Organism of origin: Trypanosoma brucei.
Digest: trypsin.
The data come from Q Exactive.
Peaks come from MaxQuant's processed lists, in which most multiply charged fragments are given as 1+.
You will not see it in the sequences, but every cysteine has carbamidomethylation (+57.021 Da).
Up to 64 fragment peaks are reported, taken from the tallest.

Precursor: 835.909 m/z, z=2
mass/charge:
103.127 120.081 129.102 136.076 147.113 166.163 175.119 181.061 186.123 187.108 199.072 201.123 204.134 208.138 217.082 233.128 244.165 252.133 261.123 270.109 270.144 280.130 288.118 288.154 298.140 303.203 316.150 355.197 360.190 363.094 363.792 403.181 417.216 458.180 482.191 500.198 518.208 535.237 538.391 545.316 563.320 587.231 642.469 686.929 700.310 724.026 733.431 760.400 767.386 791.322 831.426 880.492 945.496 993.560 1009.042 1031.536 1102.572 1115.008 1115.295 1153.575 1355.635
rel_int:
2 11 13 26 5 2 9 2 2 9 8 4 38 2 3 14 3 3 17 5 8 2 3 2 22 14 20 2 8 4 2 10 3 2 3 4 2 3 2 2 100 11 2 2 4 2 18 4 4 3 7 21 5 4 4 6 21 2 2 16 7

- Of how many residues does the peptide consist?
  15 residues long.

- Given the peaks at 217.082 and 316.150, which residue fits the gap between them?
  Observed 99.068, residue mass 99.068, matched to valine (V).

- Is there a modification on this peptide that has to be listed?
  Yes, it is modified: acetylation on the N-terminus.

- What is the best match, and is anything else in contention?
  [+42.0106]-SSVSDCIFGLPYVGK (prob. 99%)

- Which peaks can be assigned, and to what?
  F immonium 120.08
y(1)-H2O 129.10
Y immonium 136.08
y(1) 147.11
y(2)-H2O 186.12
y(2)-NH3 187.11
b(2)-H2O 199.07
y(2) 204.13
b(2) 217.08
internal PY-CO 233.13
internal PY 261.12
a(3) 288.15
b(3)-H2O 298.14
y(3) 303.20
b(3) 316.15
internal PYV 360.19
internal SDC 363.09
b(4) 403.18
internal PYVG 417.22
b(5)-H2O 500.20
b(5) 518.21
y(5) 563.32
y(7) 733.43
b(7) 791.32
y(8) 880.49

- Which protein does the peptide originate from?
  Radial spoke protein RSP9 (Tb08.12O16.380, Q57YF0), residues 2 to 16.

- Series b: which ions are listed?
  b2, b3, b4, b5 and b7.

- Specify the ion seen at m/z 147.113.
  The signal at m/z 147.113 corresponds to y(1), namely the last residue (K), charge 1+.

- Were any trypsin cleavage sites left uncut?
  No site was missed.